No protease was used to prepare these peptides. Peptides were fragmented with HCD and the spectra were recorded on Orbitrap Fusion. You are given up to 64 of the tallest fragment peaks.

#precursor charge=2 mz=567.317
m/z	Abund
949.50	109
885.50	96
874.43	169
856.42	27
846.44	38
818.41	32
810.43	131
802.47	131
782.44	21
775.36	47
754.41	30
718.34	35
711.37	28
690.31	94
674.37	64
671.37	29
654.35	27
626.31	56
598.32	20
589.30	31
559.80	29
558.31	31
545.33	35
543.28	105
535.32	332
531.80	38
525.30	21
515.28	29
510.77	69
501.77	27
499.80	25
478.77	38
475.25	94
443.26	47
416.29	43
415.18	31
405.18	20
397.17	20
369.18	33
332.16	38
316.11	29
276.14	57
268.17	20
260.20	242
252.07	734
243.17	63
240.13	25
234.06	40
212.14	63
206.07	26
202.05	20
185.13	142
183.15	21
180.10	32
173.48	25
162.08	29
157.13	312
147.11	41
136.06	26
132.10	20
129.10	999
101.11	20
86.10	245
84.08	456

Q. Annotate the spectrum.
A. 132.10: y1 +L | 260.20: y2 +K | 416.29: y4 +GV | 545.33: y5 +E | 674.37: y6 +E | 802.47: y7 +K | 949.50: y8 +M(+15.99) | 475.25: y8(2+) | 531.80: y9(2+) +L | 185.13: b2 +AL | 332.16: b3 +M(+15.99) | 589.30: b5 +KE | 718.34: b6 +E | 775.36: b7 +G | 874.43: b8 +V | 501.77: b9(2+) +K | 243.17: y2-17 | 885.50: y8-64 | 443.26: y8-64(2+) | 499.80: y9-64(2+) | 268.17: b3-64 | 525.30: b5-64 | 654.35: b6-64 | 711.37: b7-64 | 810.43: b8-64 | 856.42: b8-18 | 157.13: a2 | 846.44: a8 | 535.32: precursor-64(2+) | 558.31: precursor-18(2+) | 316.11: EEG internal | 405.18: M(+15.99)KE internal | 415.18: EEGV internal | 84.08: imm. K-17 | 86.10: imm. L/I | 101.11: imm. K

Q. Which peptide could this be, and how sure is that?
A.
1. ALM(+15.99)KEEGVKL	99%

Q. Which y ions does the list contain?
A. y1, y2, y4, y5, y6, y7, y8 and y9.